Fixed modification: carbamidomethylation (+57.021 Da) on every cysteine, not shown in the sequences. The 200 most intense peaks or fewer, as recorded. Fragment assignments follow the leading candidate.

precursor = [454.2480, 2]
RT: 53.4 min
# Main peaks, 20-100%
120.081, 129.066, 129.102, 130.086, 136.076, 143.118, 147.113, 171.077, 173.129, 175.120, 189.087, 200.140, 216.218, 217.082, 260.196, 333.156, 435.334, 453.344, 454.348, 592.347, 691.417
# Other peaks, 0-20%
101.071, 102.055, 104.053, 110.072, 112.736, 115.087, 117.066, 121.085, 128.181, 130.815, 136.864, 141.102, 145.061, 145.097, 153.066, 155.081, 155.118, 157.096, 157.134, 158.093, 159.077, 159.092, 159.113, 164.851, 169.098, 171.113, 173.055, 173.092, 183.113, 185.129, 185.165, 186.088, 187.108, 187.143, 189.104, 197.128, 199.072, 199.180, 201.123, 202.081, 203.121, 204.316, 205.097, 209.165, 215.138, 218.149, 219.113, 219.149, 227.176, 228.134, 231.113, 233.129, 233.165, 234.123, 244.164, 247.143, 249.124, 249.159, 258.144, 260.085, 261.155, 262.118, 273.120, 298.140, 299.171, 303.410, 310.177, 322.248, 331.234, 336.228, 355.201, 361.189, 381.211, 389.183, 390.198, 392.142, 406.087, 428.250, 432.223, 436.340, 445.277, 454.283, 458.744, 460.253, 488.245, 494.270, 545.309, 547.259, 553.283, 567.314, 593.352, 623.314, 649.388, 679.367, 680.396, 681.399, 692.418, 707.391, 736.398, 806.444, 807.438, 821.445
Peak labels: 147.113 [y1]; 260.196 [y2]; 331.234 [y3]; 445.277 [y4]; 592.347 [y5]; 691.417 [y6]; 806.444 [y7]; 217.082 [b2]; 129.102 [y1-H2O]; 130.086 [y1-NH3]; 428.250 [y4-NH3]; 199.072 [b2-H2O]; 298.140 [b3-H2O]; 189.087 [a2]; 299.171 [int NAL]; 333.156 [int FNA]; 361.189 [int VFN]; 432.223 [int VFNA]; 120.081 [imm(F)]; 121.085 [imm(F) M+1]; 593.352 [y5 M+1]; 692.418 [y6 M+1]
Top candidate: TDVFNALK
P(correct): 99%
Mods: none
Molecular formula: C41H66N10O13
Precursor mass error: +0.4 ppm
Bond coverage: 7 of 7
Precursor neutral mass: 906.481 Da

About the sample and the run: Digested with trypsin. Acquired with HCD fragmentation.